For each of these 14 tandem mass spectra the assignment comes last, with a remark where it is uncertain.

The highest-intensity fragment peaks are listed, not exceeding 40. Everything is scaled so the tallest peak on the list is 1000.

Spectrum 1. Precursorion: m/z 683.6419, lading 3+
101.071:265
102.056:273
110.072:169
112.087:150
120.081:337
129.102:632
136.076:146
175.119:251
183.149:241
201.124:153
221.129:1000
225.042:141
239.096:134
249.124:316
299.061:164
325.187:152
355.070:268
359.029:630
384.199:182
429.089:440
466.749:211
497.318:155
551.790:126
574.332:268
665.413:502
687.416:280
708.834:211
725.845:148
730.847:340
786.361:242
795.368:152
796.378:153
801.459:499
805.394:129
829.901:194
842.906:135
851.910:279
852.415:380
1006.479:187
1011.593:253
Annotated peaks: no ion series assigned
Matches: unassigned

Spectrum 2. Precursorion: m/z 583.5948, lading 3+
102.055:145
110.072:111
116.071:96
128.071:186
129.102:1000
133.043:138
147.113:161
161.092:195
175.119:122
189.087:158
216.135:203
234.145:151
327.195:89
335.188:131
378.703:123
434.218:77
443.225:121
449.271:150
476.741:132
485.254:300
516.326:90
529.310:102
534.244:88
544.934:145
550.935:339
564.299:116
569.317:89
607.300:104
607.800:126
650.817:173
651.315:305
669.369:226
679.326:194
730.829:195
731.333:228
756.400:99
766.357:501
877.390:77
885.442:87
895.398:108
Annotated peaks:
147.113 y1
234.145 y2
449.271 y4
564.299 y5
679.326 y6
766.357 y7
895.398 y8
129.102 y1-H2O
216.135 y2-H2O
877.390 y8-H2O
669.369 b6-H3PO4
335.188 b6-H3PO4²⁺
756.400 b7-H3PO4
378.703 b7-H3PO4²⁺
885.442 b8-H3PO4
443.225 b8-H3PO4²⁺
550.935 precursor-H3PO4³⁺
102.055 immonium E
Matches:
- RKSLS[+79.9663]DSESDDSKSK, low
- RKS[+79.9663]LSDSESDDSKSK, low
- RKSLSDS[+79.9663]ESDDSKSK, very low
These differ only in where the modification sits.
Protein's organism: Homo sapiens

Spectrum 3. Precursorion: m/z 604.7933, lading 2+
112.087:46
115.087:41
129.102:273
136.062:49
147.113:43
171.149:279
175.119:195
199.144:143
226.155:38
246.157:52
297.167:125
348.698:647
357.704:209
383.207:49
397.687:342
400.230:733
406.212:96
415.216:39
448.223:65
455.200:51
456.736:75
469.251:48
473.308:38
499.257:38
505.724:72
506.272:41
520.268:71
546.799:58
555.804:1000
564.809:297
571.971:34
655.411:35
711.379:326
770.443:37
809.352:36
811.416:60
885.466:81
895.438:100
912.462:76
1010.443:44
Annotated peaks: no ion series assigned
Matches: no confident match

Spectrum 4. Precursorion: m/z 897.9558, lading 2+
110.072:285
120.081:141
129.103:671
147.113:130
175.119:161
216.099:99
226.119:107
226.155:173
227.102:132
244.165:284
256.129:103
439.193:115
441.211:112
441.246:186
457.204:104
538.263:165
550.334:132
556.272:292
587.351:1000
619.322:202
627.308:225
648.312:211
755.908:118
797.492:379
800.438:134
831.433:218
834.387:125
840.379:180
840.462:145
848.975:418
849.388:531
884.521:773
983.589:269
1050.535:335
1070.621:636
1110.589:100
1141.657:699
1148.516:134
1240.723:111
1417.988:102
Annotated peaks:
147.113 y1
587.351 y6
797.492 y8
884.521 y9
983.589 y10
1070.621 y11
1141.657 y12
1240.723 y13
129.103 y1-H2O
755.908 y16-H3PO4²⁺
256.129 b3-H3PO4
457.204 b5-H3PO4
556.272 b6-H3PO4
627.308 b7-H3PO4
1110.589 b12-H3PO4
216.099 internal AGS
226.119 internal PAG
441.246 internal PAGSK
Matches:
- SVS[+79.9663]SNVASVSPIPAGSKK, low
- SVSS[+79.9663]NVASVSPIPAGSKK, very low
- S[+79.9663]VSSNVASVSPIPAGSKK, very low
These differ only in where the modification sits.
Protein's organism: Homo sapiens

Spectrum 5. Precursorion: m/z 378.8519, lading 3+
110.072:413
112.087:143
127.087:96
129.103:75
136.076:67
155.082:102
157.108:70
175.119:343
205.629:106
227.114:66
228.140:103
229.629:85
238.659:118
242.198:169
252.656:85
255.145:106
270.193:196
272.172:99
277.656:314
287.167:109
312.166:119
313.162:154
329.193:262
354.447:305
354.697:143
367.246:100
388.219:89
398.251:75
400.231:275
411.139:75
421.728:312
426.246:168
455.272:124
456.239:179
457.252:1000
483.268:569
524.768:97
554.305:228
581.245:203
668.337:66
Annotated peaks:
175.119 y1
272.172 y2
329.193 y3
400.231 y4
457.252 y5
554.305 y6
277.656 y6²⁺
411.139 b3
581.245 b5
157.108 y1-H2O
255.145 y2-NH3
312.166 y3-NH3
227.114 b2-NH3
313.162 b3-H3PO4
426.246 b4-H3PO4
483.268 b5-H3PO4
354.697 b8-H3PO4²⁺
127.087 internal GP-CO
155.082 internal GP
112.087 immonium R-NH3
Matches:
- SRS[+79.9663]LGPGAGPR, moderate
- S[+79.9663]RSLGPGAGPR, very low
These differ only in where the modification sits.
Protein's organism: Homo sapiens

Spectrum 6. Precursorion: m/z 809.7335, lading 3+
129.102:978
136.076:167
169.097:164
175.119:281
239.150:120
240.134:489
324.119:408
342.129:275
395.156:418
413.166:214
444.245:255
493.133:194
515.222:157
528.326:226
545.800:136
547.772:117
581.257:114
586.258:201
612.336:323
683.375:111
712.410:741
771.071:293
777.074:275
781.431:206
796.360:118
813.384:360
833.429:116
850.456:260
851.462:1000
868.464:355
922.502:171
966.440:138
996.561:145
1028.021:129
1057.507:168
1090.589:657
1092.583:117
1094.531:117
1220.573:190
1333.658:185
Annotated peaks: no ion series assigned
Matches: unassigned

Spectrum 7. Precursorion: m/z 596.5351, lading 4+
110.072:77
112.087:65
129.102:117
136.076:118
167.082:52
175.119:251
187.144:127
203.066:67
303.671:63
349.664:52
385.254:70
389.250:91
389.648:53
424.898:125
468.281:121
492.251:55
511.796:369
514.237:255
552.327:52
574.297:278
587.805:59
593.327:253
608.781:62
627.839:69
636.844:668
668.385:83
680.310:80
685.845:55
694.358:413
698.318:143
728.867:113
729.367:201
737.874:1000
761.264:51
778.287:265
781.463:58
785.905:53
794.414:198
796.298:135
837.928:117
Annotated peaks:
175.119 y1
385.254 y3
468.281 y8²⁺
511.796 y9²⁺
593.327 y10²⁺
636.844 y11²⁺
424.898 y11³⁺
694.358 y12²⁺
737.874 y13²⁺
492.251 y13³⁺
794.414 y14²⁺
837.928 y15²⁺
796.298 b7
668.385 y6-NH3
781.463 y7-NH3
627.839 y11-H2O²⁺
685.845 y12-NH3²⁺
728.867 y13-H2O²⁺
729.367 y13-NH3²⁺
785.905 y14-NH3²⁺
514.237 b5-H3PO4
698.318 b7-H3PO4
778.287 b7-H2O
349.664 b7-H3PO4²⁺
389.648 b7-H2O²⁺
203.066 internal SD
110.072 immonium H
112.087 immonium R-NH3
136.076 immonium Y
Matches:
- NSRSS[+79.9663]PSLSDSYSHLSGRPIR, moderate
- NSRS[+79.9663]SPSLSDSYSHLSGRPIR, very low
- NS[+79.9663]RSSPSLSDSYSHLSGRPIR, very low
These differ only in where the modification sits.
Protein's organism: Homo sapiens

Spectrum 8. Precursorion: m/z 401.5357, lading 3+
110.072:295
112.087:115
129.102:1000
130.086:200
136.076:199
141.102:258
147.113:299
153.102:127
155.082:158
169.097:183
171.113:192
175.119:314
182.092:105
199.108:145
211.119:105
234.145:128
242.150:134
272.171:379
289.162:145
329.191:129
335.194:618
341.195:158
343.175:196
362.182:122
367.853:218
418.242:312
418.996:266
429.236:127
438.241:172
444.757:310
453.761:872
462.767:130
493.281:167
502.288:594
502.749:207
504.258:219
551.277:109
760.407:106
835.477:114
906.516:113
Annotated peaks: no ion series assigned
Matches: unidentified

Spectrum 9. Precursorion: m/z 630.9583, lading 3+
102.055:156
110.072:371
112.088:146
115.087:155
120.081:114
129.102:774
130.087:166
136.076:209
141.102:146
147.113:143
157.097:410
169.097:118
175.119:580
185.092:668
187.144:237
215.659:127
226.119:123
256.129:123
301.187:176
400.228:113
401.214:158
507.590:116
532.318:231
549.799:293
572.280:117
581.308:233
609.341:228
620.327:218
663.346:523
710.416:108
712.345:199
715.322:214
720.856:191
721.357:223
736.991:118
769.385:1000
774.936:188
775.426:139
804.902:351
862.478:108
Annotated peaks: no ion series assigned
Matches: unknown

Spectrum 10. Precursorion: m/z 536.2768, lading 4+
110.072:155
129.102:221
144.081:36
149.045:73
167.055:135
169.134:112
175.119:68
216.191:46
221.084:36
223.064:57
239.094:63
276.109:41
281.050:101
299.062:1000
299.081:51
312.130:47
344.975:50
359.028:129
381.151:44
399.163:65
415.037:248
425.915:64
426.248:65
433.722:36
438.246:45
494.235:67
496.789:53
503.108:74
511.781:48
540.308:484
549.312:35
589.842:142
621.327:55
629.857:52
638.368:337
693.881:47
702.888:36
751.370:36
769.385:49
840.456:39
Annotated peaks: no ion series assigned
Matches: none found

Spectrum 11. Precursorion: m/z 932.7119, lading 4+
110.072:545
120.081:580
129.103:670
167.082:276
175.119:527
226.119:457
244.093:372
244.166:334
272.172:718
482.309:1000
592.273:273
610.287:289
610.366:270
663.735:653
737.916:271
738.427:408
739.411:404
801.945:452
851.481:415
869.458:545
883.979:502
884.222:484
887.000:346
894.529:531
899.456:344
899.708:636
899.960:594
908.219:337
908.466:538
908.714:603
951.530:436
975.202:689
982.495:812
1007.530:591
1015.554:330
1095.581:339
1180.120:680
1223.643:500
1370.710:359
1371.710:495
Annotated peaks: no ion series assigned
Matches: none found

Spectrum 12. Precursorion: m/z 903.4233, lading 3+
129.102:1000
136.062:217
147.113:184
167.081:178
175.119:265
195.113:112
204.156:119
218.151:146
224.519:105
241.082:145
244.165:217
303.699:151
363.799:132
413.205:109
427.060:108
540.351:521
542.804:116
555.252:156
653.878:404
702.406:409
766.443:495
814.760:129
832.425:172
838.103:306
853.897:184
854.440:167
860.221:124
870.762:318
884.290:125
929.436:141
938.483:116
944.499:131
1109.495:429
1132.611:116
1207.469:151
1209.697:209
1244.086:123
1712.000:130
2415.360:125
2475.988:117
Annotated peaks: no ion series assigned
Matches: unassigned

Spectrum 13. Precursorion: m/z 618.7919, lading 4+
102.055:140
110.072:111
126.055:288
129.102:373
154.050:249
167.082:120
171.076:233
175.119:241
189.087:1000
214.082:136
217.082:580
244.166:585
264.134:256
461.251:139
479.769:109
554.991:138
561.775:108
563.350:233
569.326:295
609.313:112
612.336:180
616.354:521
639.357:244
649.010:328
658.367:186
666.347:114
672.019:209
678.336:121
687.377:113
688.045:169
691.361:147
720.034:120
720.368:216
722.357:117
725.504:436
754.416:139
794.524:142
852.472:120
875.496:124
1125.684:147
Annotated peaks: no ion series assigned
Matches: none found

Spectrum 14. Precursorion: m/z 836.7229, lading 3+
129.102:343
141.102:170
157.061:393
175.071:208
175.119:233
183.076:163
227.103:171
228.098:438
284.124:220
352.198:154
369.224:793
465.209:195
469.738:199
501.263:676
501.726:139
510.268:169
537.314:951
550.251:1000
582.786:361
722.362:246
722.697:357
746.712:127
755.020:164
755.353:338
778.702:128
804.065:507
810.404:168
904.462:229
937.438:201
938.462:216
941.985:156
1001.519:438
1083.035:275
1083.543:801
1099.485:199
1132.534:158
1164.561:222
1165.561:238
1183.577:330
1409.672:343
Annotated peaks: no ion series assigned
Matches: unidentified

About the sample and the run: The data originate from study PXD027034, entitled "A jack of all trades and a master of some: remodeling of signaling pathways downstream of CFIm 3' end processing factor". Taxon: Homo sapiens. Acquired on Q Exactive HF.